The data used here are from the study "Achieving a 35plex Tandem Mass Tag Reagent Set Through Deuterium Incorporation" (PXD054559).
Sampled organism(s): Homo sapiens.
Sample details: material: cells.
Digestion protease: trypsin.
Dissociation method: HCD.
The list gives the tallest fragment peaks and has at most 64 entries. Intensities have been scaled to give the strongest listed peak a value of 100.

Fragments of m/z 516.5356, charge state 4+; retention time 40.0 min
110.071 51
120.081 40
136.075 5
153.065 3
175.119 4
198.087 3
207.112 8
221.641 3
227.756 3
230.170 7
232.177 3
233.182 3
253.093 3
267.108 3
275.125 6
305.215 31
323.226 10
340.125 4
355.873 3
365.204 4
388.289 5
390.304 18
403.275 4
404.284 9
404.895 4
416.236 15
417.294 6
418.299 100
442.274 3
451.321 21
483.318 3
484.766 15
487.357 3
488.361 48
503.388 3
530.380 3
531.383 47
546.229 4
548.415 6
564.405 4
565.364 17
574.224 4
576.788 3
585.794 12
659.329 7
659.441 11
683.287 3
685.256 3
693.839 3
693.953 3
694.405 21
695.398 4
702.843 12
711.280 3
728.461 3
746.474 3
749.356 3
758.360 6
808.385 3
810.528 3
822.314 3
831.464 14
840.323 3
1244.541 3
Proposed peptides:
  [TMTpro]-LLQSFSDHHENK[TMTpro]	very strong, 99%
Elemental formula: C79[13C]14H145N21[15N]4O27; Intensity explained: 70%; Protein match: Short transient receptor potential channel 4-associated protein (TRPC4AP, Q8TEL6); Position in protein: 461-472
Peak identities: y1 = 451.321, y2 = 565.364, y3 = 694.405, y4 = 831.464, y4(2+) = 416.236, y5(2+) = 484.766, y7(2+) = 585.794, y8(2+) = 659.329, y9(2+) = 702.843, b1 = 418.299, b2 = 531.383, b3 = 659.441, b4 = 746.474, y7-18(2+) = 576.788, y9-18(2+) = 693.839, y10-17(2+) = 758.360, b4-18 = 728.461, a1 = 390.304, a2 = 503.388, internal DH = 253.093, internal HE = 267.108, internal HH = 275.125, internal SDH = 340.125, H immonium = 110.071, F immonium = 120.081, cleaved tag = 305.215